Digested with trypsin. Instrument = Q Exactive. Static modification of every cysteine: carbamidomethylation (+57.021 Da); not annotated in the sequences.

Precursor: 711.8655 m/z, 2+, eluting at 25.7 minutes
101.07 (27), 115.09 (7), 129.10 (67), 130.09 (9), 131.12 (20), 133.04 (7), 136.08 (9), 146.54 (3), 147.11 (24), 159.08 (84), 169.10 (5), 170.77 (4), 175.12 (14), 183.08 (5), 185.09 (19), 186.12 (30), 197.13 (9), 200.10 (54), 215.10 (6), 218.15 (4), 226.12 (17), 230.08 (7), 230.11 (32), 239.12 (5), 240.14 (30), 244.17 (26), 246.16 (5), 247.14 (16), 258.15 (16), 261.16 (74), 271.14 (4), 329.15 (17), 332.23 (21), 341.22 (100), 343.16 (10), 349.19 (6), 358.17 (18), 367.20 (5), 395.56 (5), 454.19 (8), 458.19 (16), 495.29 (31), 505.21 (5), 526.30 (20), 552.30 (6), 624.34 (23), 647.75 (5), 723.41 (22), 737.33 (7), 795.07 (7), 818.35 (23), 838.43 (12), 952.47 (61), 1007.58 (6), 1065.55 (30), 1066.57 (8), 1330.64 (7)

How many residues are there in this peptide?
Its length is 13 residues.

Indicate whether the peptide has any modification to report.
Negative.

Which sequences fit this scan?
1. SAAQINDVEYGKK, probability 99%

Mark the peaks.
101.07 [Imm-Q], 129.10 [y(1)-H2O], 130.09 [y(1)-NH3], 136.08 [Imm-Y], 147.11 [y(1)], 159.08 [b(2)], 230.11 [b(3)], 271.14 [AAQ internal], 329.15 [NDV internal], 332.23 [y(3)], 343.16 [IND internal], 349.19 [YGK internal], 358.17 [b(4)], 458.19 [NDVE internal], 495.29 [y(4)], 624.34 [y(5)], 723.41 [y(6)], 838.43 [y(7)], 952.47 [y(8)], 1065.55 [y(9)]

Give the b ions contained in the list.
b2, b3 and b4.

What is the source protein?
DUF5723 domain-containing protein (HMPREF9195_00197, A0AA87TFG8, Treponema medium), residues 361 to 373.

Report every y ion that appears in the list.
y1, y3, y4, y5, y6, y7, y8 and y9.